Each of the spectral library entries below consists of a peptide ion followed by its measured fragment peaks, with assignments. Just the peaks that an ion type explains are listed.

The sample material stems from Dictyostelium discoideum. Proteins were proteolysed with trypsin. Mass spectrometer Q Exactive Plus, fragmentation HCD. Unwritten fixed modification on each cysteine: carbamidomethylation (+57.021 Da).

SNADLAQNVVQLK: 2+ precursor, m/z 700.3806
202.083(999) [b2]
899.533(833) [y8]
388.147(471) [b4]
147.113(465) [y1]
828.497(435) [y7]
388.255(433) [y3]
129.103(417) [y1-H2O]
487.325(392) [y4]
260.196(353) [y2]
501.232(298) [b5]
1127.645(290) [y10]
691.869(270) [precursor-NH3 2+]
228.134(263) [internal VQ]
130.086(261) [y1-NH3]
273.120(254) [b3]
370.246(206) [y3-H2O]
185.055(122) [b2-NH3]
371.119(115) [b4-NH3]
371.232(115) [y3-NH3]
1253.654(110) [b12]
811.470(108) [y7-NH3]
256.092(107) [b3-NH3]
572.271(106) [b6]
691.372(104) [precursor-H2O 2+]
1198.675(96) [y11]
314.147(90) [internal AQN]
1012.618(90) [y9]
How sure: secure

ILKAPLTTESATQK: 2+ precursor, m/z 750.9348
129.102(999) [y1-H2O]
1075.561(722) [y10]
426.308(494) [b4]
1146.601(267) [y11]
199.181(206) [a2]
637.852(203) [y12 2+]
408.296(174) [b4-H2O]
538.286(105) [y10 2+]
355.271(104) [b3]
242.186(98) [internal LK]
227.175(95) [b2]
534.290(94) [y5]
211.144(87) [internal PL]
312.191(85) [internal PLT]
258.144(52) [y2-NH3]
294.181(43) [internal PLT-H2O]
1274.694(39) [y12]
663.332(38) [y6]
865.422(36) [y8]
1057.541(36) [y10-H2O]
183.149(35) [internal PL-CO]
313.222(32) [internal LKA]
200.139(31) [internal KA]
376.217(28) [y3]
147.113(28) [y1]
764.385(25) [y7]
130.087(23) [y1-NH3]
How sure: secure

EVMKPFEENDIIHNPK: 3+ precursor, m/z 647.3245
129.102(999) [y1-H2O]
201.123(655) [a2]
641.320(582) [precursor-H2O 3+]
244.166(318) [y2]
608.352(296) [y5]
726.860(273) [y12 2+]
495.266(251) [y4]
358.208(247) [y3]
229.118(227) [b2]
365.195(162) [internal IHN]
374.170(126) [internal PFE]
147.112(124) [y1]
732.280(117) [internal PFEEND]
226.154(103) [y2-H2O]
503.212(101) [internal PFEE]
721.440(97) [y6]
341.182(92) [y3-NH3]
718.350(55) [y12-NH3 2+]
211.107(53) [b2-H2O]
130.086(52) [y1-NH3]
790.911(45) [y13 2+]
1219.532(43) [b10]
248.137(42) [y4 2+]
678.335(38) [y11 2+]
475.755(38) [y8 2+]
How sure: secure

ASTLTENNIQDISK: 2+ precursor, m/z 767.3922
234.145(999) [y2]
1161.585(859) [y10]
242.115(712) [b3-H2O]
758.889(623) [precursor-NH3 2+]
462.257(605) [y4]
758.383(491) [precursor-H2O 2+]
931.488(299) [y8]
679.356(253) [y12-H2O 2+]
347.230(233) [y3]
637.834(226) [y11 2+]
590.315(226) [y5]
1060.532(216) [y9]
703.408(195) [y6]
260.125(189) [b3]
572.284(157) [y10-H2O 2+]
355.199(154) [b4-H2O]
817.447(149) [y7]
129.101(146) [y1-H2O]
147.112(144) [y1]
How sure: secure